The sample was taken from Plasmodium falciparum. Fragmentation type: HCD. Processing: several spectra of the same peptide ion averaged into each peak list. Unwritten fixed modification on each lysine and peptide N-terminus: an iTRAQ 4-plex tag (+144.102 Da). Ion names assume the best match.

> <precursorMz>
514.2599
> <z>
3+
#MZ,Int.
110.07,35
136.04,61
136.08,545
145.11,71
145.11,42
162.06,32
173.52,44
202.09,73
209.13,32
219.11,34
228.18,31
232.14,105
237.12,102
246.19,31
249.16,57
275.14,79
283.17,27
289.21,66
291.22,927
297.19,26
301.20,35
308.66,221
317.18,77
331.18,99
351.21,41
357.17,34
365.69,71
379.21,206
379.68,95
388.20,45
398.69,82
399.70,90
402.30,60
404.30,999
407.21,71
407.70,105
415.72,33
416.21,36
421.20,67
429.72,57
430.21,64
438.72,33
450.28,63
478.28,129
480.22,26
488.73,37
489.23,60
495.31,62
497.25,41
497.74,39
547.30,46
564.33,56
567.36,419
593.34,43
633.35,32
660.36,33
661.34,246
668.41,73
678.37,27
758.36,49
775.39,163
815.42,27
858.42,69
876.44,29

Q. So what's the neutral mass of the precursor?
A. First m/z − 1.00728, then × 3: 1539.758 Da.

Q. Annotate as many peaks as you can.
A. 404.30 y2; 291.22 y1; 136.08 imm Y; 567.36 y3; 661.34 b5-H3PO4; 379.21 b2; 775.39 b6-H3PO4; 478.28 b3; 232.14 b1; 668.41 y4; 145.11 intact tag; 450.28 a3; 547.30 b4-H3PO4; 388.20 y8(3+); 351.21 a2; 876.44 b7-H3PO4

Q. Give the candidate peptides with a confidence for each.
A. SFVS[Phospho]NNTYLK
Estimated confidence: almost certain, 99%